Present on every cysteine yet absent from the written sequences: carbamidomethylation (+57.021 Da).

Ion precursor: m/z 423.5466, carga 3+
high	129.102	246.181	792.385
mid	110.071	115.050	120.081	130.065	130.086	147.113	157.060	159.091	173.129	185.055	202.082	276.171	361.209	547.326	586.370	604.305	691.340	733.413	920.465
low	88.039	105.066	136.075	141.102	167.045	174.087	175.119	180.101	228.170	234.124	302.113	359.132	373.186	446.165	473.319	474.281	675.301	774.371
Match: SNFKTSGWDVK, 99%
Elemental formula: C57H85N15O18; Mass error: -1.4 ppm; Explained intensity: 71%; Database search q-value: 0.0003; Taxon: Sordaria macrospora; Residues whose order the peaks leave open: S1-N2, F3-K4, G7-W8
What each peak is:
88.039  imm(D)
120.081  imm(F)
129.102  y1-18
130.086  y1-17
147.113  y1
159.091  imm(W)
174.087  a2
185.055  b2-17
202.082  b2
228.170  y2-18
246.181  y2
276.171  int FK
302.113  int WD
359.132  int GWD
361.209  y3
446.165  int SGWD
604.305  y5
691.340  y6
774.371  y7-18
792.385  y7

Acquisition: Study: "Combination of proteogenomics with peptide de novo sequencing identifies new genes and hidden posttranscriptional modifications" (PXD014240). The sample material stems from Sordaria macrospora. The sample: strain: R19027 (wild type); genotype: wild type; genome: PRJNA391581; material: mycelium; time: 7 days; medium: BMM liquid medium; method: trypsin digestion, pH 8. Digestion was done with trypsin.